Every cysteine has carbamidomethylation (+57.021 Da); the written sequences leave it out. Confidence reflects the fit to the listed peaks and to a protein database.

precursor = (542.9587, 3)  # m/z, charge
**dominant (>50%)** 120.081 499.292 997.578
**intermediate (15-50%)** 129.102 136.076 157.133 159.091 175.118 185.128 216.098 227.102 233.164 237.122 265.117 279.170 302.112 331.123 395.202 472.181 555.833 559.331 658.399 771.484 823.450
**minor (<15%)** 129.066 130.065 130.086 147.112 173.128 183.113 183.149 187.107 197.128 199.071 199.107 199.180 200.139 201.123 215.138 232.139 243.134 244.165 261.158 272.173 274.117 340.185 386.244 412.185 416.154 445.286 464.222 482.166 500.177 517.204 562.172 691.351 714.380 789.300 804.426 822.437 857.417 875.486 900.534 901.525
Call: TNDWIPEIVNAAKR (prob. 99%)
Elemental formula: C72H115N21O22
Precursor error: +1.1 ppm
Intensity explained: 38%
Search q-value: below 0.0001
Observed mass: 1625.854 Da
Annotated peaks: y1+ = 175.118, y4+ = 445.286, y5+ = 559.331, y6+ = 658.399, y7+ = 771.484, y7++ = 386.244, y8+ = 900.534, y9+ = 997.578, y9++ = 499.292, y10++ = 555.833, b2+ = 216.098, b3+ = 331.123, b4+ = 517.204, b2-NH3+ = 199.071, b4-NH3+ = 500.177, IPE internal = 340.185, NDW internal = 416.154, imm(W) = 159.091

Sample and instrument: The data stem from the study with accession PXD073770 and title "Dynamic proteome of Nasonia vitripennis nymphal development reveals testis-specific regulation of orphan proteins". The sample under study is from Nasonia vitripennis. The proteins underwent trypsin digestion. The measurements were made on Q Exactive HF.